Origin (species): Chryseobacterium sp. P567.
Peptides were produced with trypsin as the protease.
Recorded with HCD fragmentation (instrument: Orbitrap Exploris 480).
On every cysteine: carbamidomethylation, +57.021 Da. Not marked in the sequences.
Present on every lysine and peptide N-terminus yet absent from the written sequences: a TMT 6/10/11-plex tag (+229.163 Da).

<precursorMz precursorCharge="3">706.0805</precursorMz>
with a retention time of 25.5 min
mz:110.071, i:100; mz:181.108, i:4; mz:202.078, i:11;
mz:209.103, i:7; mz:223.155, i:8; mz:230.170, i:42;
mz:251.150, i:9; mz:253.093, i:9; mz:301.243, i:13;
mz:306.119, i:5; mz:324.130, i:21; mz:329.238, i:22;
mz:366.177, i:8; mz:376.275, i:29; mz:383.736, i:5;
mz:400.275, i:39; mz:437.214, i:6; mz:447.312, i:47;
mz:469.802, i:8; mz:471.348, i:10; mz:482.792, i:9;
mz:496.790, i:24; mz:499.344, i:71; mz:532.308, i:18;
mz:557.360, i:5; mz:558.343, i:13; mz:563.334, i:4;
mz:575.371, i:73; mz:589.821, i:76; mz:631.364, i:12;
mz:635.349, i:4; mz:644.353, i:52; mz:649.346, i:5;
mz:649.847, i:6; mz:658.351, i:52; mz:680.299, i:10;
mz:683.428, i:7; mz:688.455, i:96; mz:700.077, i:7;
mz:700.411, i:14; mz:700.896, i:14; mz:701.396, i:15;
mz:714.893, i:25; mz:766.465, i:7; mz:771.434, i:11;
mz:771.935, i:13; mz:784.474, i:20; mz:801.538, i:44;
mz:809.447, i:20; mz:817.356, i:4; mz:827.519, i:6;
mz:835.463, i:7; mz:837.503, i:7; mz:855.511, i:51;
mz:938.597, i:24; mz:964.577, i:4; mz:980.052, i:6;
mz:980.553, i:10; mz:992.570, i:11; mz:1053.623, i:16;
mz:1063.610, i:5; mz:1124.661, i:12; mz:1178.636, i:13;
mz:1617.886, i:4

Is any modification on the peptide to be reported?
No, nothing to report.

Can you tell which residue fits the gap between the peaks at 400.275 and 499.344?
Peak-to-peak difference 99.069; matches valine (V), residue mass 99.068.

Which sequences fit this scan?
VAVPSTAHADHLIQAK
Posterior probability: 0.99

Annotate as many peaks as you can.
110.071: imm. H
181.108: internal AH-CO
209.103: internal AH
223.155: internal HL-CO
230.170: whole tag
251.150: internal HL
253.093: internal DH
301.243: a1
324.130: internal HAD
329.238: b1
366.177: internal DHL
376.275: y1
400.275: b2
437.214: internal ADHL
447.312: y2
469.802: y6++
471.348: a3
496.790: b8++
499.344: b3
532.308: b9++
557.360: y3-H2O
558.343: y3-NH3
575.371: y3
589.821: b10++
631.364: y9++
649.346: b11-H2O++
649.847: b11-H2O++ isotope
658.351: b11++
683.428: b5
688.455: y4
700.077: parent-H2O+++
700.411: parent-NH3+++
714.893: b12++
766.465: b6-H2O
771.434: b13++
771.935: b13++ isotope
784.474: b6
801.538: y5
809.447: y13++
827.519: a7
835.463: b14++
837.503: b7-H2O
855.511: b7
938.597: y6
964.577: a8
992.570: b8
1053.623: y7
1063.610: b9
1124.661: y8
1178.636: b10
1617.886: y13